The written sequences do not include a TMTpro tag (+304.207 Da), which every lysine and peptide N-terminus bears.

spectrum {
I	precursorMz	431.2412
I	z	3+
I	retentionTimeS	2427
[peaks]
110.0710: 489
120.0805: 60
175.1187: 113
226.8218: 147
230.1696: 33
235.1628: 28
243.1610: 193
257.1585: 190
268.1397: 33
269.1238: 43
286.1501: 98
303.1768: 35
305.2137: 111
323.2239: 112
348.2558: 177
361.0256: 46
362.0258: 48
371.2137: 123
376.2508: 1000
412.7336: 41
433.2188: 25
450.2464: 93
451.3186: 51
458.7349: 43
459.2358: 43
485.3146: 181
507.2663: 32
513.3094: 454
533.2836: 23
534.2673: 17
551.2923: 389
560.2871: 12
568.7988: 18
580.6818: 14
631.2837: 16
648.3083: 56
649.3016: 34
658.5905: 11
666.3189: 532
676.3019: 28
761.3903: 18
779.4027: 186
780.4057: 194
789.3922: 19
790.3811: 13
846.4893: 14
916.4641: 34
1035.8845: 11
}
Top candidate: AHIDTFQR
How sure: 99%
Other possibilities: none in contention
Chemical formula: C51[13C]7H91N15[15N]2O16 | Calculated monoisotopic mass: 1290.7005 Da | Explained intensity: 80% | Backbone bonds with an ion: 7 of 7 | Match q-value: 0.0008 | Order taken from the database: none
Peak identities: y(1) at 175.1187 | y(2) at 303.1768 | y(3) at 450.2464 | y(4) at 551.2923 | y(5) at 666.3189 | y(6) at 779.4027 | y(7) at 916.4641 | y(7) 2+ at 458.7349 | b(1) at 376.2508 | b(2) at 513.3094 | b(2) 2+ at 257.1585 | b(4) 2+ at 371.2137 | y(2)-NH3 at 286.1501 | y(3)-NH3 at 433.2188 | y(4)-H2O at 533.2836 | y(4)-NH3 at 534.2673 | y(5)-H2O at 648.3083 | y(6)-H2O at 761.3903 | b(5)-H2O 2+ at 412.7336 | a(1) at 348.2558 | a(2) at 485.3146 | imm(H) at 110.0710 | imm(F) at 120.0805 | cleaved tag at 305.2137 | y(7) 2+ isotope at 459.2358

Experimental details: Protease used: trypsin. For these measurements the instrument was Orbitrap Fusion Lumos.